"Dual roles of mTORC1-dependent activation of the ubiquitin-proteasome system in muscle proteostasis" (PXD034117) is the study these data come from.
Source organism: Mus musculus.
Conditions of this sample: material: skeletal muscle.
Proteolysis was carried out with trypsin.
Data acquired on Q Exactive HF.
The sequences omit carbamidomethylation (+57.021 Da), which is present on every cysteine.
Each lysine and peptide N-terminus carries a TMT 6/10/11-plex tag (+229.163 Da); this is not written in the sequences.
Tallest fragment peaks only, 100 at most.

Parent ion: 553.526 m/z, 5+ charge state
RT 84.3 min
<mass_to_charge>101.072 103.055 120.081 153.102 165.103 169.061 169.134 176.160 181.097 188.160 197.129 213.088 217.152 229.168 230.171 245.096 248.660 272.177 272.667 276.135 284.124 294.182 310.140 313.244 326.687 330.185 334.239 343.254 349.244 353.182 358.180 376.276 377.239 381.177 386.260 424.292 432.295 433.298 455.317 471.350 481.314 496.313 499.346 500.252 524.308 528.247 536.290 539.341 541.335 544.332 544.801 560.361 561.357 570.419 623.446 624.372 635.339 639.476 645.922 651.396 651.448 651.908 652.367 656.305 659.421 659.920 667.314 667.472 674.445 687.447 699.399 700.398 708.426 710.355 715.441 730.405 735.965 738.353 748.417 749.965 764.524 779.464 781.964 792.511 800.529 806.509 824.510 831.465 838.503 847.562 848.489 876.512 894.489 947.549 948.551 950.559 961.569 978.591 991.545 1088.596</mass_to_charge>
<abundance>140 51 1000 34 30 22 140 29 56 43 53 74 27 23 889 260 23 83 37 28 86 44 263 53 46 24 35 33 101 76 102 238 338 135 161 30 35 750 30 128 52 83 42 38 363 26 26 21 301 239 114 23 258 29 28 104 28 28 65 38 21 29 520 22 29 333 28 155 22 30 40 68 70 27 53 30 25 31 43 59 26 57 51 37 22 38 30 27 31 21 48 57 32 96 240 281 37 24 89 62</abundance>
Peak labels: y1 +K = 376.276, y2 +G = 433.298, y2++ = 217.152, y3 +Q = 561.357, y4 +F = 708.426, y5 +A = 779.464, y6 +D = 894.489, y7 +P = 991.545, y8 +P = 1088.596, y8++ = 544.801, b1 +F = 377.239, b2 +F = 524.308, b3 +Q = 652.367, b5 +PV = 848.489, b6 +L = 961.569, b7++ +K = 659.920, b9++ +PM[Oxidation] = 781.964, b10++ +L = 838.503, y3-NH3 = 544.332, y3-NH3++ = 272.667, y8-NH3++ = 536.290, b3-NH3 = 635.339, b5-NH3 = 831.465, a1 = 349.244, a2 = 496.313, a3 = 624.372, PV-CO internal = 169.134, PV internal = 197.129, PD internal = 213.088, PM[Oxidation] internal = 245.096, FQ internal = 276.135, PDA internal = 284.124, PPD internal = 310.140, PM[Oxidation]L internal = 358.180, PPDA internal = 381.177, KP internal = 455.317, LK internal = 471.350, PPDAF internal = 528.247, VLK internal = 570.419, PPDAFQ internal = 656.305, PM[Oxidation]LPPD internal = 667.314, PVLK internal = 667.472, LKPM[Oxidation] internal = 715.441, PVLKP internal = 764.524, imm Q = 101.072, imm F = 120.081, tag ion = 230.171
Match: FFQPVLKPM[Oxidation]LPPDAFQGK (0.99)
Chemical formula: C124[13C]12H210N25[15N]3O30S
Calculated monoisotopic mass: 2762.5802 Da
Matched intensity: 73%
Cleavages seen: 15 of 17
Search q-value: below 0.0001
Residues whose order the peaks leave open: P4-V5, P8-M9